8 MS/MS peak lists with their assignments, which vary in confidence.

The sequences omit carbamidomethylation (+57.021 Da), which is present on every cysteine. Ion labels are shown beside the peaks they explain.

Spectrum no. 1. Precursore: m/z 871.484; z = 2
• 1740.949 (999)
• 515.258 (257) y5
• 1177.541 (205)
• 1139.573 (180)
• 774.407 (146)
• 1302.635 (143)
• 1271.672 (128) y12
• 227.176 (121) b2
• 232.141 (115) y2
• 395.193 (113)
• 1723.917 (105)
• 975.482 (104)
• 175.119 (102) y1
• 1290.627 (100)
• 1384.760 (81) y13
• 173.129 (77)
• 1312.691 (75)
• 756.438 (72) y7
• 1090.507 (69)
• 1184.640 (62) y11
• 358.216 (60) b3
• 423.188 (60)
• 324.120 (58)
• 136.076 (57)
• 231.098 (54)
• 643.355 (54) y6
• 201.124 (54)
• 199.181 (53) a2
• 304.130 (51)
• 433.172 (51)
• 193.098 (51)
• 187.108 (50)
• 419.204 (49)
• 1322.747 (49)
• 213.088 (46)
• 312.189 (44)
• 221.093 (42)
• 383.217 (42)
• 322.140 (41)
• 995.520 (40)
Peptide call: ILMLSSNNILKPADGR, 99%
Mods: none
Bonds covered: 9 of 15
Neutral mass: 1740.953 Da
Order not shown by the fragments: S6-I9, P12-D14

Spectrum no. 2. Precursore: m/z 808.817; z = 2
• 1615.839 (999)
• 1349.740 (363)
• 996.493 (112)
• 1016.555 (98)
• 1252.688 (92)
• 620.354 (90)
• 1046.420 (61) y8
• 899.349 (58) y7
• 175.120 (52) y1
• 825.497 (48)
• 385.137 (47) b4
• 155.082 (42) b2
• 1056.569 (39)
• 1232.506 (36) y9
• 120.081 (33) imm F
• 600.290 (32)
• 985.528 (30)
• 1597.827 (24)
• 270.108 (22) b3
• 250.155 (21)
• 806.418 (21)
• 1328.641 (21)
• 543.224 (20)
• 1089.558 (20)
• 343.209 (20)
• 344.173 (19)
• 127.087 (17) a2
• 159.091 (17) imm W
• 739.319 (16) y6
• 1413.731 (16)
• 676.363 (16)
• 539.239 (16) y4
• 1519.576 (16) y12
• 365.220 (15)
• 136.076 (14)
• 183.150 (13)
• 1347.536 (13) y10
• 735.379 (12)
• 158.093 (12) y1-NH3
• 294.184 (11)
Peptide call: PGDDWFCAECGFR, 99%
Mods: only the fixed ones
Bonds covered: 9 of 12
Neutral mass: 1615.619 Da
Order not shown by the fragments: A8-E9, C10-F12

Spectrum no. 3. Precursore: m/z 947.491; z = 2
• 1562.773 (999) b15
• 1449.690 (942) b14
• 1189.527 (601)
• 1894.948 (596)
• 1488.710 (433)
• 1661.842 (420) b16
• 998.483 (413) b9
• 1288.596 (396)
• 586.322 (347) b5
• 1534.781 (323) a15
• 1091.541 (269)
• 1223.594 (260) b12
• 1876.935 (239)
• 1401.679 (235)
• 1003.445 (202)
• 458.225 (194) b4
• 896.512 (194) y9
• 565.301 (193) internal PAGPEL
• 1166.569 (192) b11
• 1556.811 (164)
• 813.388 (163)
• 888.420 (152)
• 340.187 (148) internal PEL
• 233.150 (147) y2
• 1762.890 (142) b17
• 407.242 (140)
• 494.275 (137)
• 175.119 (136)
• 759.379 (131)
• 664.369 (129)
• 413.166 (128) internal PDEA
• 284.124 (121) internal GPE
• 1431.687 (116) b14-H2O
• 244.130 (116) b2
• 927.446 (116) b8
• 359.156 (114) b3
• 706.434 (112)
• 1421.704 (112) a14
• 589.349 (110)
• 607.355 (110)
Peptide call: KDDVKPDEAPAGPELVTL, 99%
Mods: none
Bonds covered: 12 of 17
Neutral mass: 1892.967 Da
Order not shown by the fragments: K1-D2, P6-E8, P10-A11, P13-E14

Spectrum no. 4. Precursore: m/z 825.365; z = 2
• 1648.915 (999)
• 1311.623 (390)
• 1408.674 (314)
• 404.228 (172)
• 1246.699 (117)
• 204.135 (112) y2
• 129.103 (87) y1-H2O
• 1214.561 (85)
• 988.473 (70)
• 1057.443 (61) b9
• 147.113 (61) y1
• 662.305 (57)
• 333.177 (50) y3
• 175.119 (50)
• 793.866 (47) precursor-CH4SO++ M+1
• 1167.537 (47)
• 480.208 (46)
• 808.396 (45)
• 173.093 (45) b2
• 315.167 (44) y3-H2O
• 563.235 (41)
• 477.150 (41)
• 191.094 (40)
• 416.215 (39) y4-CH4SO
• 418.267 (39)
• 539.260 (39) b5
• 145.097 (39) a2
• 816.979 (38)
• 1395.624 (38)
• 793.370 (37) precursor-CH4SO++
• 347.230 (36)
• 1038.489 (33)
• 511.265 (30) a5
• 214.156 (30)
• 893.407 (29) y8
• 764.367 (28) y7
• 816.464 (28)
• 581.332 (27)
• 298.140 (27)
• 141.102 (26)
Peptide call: TAQTHW(+31.99)EGNLM(+15.99)EGK, 90%
Mods: dioxidation on W6 and oxidation on M11
Bonds covered: 8 of 13
Neutral mass: 1648.715 Da
Order not shown by the fragments: T1-A2, Q3-H5, G8-N9, L10-M11

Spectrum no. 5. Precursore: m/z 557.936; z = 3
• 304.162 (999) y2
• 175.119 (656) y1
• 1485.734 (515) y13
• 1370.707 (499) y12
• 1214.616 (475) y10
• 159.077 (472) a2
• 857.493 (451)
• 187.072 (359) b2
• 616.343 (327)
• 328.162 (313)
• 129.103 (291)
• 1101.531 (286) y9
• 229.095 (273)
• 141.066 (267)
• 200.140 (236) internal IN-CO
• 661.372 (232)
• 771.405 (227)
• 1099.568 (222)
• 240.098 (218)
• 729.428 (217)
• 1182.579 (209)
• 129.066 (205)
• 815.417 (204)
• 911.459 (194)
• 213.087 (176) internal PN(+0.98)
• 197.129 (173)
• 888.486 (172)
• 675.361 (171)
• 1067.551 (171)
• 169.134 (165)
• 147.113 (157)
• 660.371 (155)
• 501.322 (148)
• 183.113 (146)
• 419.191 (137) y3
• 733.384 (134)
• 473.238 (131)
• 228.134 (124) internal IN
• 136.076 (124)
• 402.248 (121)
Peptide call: GEDGVINVTRPN(+0.98)DER, 65%; alternatively GEDGVIN(+0.98)VTRPNDER, 30%
The doubt is over which residue is modified.
Neutral mass: 1670.786 Da

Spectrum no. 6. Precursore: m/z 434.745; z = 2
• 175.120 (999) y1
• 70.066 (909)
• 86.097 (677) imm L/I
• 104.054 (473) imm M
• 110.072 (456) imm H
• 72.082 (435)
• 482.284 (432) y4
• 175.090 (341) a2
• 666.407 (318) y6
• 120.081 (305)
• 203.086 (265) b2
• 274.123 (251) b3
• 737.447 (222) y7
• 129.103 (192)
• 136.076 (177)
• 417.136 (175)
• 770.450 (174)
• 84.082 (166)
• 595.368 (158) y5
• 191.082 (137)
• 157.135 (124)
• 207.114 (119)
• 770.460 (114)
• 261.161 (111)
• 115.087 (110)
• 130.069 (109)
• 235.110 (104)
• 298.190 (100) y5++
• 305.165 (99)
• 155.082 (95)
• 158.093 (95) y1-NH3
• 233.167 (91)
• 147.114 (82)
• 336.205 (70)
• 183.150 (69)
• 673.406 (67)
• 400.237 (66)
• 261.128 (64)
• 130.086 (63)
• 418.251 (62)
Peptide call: MAAIGHLR, 99%
Mods: none
Bonds covered: 5 of 7
Neutral mass: 867.475 Da
Order not shown by the fragments: G5-L7

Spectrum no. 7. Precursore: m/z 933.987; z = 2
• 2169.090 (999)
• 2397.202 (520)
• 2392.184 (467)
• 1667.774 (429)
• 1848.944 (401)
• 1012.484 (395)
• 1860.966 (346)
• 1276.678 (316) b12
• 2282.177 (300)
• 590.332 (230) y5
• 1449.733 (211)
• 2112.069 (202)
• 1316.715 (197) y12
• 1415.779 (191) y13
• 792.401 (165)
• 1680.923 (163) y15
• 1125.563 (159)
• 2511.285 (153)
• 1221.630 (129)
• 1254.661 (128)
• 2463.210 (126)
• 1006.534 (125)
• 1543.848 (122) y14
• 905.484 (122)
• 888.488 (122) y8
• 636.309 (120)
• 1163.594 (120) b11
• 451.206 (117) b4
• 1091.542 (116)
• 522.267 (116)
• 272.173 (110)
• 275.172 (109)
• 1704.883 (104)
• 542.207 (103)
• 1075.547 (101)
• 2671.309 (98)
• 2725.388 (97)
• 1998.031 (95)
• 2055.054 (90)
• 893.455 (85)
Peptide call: NAHQVESLVANIISTNR with an M+1 precursor, 80%
Neutral mass: 1865.959 Da (M+1 peak)

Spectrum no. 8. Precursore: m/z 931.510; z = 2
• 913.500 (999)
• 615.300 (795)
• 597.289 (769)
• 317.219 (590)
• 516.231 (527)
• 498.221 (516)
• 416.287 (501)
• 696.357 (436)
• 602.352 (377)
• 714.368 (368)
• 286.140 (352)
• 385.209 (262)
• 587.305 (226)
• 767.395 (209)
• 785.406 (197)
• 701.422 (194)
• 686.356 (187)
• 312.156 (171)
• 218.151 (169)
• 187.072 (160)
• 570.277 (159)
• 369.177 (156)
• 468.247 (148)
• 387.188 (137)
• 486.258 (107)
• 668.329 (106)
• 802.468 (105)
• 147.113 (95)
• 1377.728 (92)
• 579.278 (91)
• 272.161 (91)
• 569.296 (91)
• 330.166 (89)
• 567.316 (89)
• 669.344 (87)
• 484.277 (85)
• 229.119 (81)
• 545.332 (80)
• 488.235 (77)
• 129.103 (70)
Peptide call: unidentified
Neutral mass: 1861.005 Da

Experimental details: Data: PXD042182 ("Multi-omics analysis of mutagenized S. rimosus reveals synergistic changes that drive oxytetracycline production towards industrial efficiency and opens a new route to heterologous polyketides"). Species of origin: Streptomyces rimosus subsp. rimosus. The protein sample was treated with trypsin for digestion. MS instrument: Q Exactive HF. Fragments with a clear isotope pattern were recalculated as singly charged ions.